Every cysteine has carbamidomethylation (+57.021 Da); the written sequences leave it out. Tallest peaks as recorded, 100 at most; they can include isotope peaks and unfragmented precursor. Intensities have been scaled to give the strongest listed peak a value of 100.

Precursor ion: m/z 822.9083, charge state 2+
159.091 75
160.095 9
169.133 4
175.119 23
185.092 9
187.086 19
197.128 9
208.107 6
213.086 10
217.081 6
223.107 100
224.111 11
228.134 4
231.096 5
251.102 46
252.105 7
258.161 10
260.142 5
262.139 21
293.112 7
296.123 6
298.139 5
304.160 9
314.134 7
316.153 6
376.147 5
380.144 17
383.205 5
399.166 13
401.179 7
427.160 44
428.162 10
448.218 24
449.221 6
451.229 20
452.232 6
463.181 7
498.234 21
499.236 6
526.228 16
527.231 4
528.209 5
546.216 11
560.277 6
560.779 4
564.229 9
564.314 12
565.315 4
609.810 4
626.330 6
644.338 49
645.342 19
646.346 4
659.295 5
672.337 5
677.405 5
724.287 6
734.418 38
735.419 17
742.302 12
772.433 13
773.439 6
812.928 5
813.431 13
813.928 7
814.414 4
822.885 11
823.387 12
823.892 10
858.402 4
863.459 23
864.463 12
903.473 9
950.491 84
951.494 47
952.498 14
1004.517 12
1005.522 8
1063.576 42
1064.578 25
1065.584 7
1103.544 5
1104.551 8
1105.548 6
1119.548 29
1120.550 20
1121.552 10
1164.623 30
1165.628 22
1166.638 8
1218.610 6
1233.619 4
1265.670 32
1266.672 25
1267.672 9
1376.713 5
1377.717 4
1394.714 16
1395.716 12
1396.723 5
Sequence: SYETTLSEGLLFER
Chance of being right: 99%
Chemical formula: C73H113N17O26; Calculated monoisotopic mass: 1643.8043 Da; Error: -1.3 ppm; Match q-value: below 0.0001; From protein: enoyl-CoA hydratase (SPO0147, Q5LWT8); Protein positions: 215-228; Taxon: Ruegeria pomeroyi; Precursor neutral mass: 1643.802 Da
Labelled peaks: 175.119 -> y1; 213.086 -> int(ET-H2O); 217.081 -> int(SE); 223.107 -> a2; 224.111 -> a2 isotope; 231.096 -> int(ET); 251.102 -> b2; 252.105 -> b2 isotope; 293.112 -> int(YE); 304.160 -> y2; 380.144 -> b3; 451.229 -> y3; 452.232 -> y3 isotope; 463.181 -> b4-H2O; 564.229 -> b5-H2O; 564.314 -> y4; 565.315 -> y4 isotope; 734.418 -> y6; 735.419 -> y6 isotope; 863.459 -> y7; 864.463 -> y7 isotope; 950.491 -> y8; 951.494 -> y8 isotope; 952.498 -> y8 2nd isotope; 1063.576 -> y9; 1064.578 -> y9 isotope; 1065.584 -> y9 2nd isotope; 1164.623 -> y10; 1165.628 -> y10 isotope; 1166.638 -> y10 2nd isotope; 1265.670 -> y11; 1266.672 -> y11 isotope; 1267.672 -> y11 2nd isotope; 1376.713 -> y12-H2O; 1377.717 -> y12-H2O isotope; 1394.714 -> y12; 1395.716 -> y12 isotope; 1396.723 -> y12 2nd isotope

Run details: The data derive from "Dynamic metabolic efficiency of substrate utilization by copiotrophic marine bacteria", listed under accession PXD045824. Organisms in this study: Alteromonas macleodii and Ruegeria pomeroyi DSS-3. Sample conditions: strain: DSS-3; material: cells; medium: acetate. The proteins underwent trypsin digestion. Spectra from Orbitrap Fusion.